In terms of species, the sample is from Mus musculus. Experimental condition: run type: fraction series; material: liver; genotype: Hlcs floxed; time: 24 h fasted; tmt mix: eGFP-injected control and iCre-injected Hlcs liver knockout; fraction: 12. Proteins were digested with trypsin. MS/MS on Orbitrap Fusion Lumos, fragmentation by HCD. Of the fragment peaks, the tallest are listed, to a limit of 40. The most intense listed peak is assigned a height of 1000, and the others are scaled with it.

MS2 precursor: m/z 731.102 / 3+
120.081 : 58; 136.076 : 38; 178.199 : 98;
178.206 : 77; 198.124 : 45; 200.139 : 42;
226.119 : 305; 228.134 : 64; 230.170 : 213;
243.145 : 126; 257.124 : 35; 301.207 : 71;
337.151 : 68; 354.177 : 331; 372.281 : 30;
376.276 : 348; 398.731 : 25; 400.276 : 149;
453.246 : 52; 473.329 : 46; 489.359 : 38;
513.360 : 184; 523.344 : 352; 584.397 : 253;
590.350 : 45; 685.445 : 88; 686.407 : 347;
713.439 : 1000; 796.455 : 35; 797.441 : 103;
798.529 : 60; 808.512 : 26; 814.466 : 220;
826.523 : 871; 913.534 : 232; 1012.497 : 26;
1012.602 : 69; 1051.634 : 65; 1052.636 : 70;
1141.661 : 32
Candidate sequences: {"(tmt)-AVLAELPQQVVQYFK(tmt)": "99%"}
Modified residues: a TMT 6/10/11-plex tag on the N-terminus and a TMT 6/10/11-plex tag on K15
Chemical formula: C98[13C]8H169N21[15N]2O26
Explained intensity: 91%
Organism: Mus musculus
Precursor neutral mass: 2190.284 Da
Order taken from the database: P7-Q8
Explained peaks: 120.08 F immonium; 136.08 Y immonium; 198.12 int PQ-CO; 200.14 int QV-CO; 226.12 int PQ; 228.13 int QV; 230.17 tag ion; 257.12 int QQ; 301.21 b1; 354.18 int PQQ; 372.28 a2; 376.28 y1; 400.28 b2; 453.25 int PQQV; 513.36 b3; 523.34 y2; 584.40 b4; 685.45 a5; 686.41 y3; 713.44 b5; 796.46 y4-H2O; 797.44 y4-NH3; 798.53 a6; 808.51 b6-H2O; 814.47 y4; 826.52 b6; 913.53 y5; 1012.60 y6; 1051.63 b8; 1052.64 b8 13C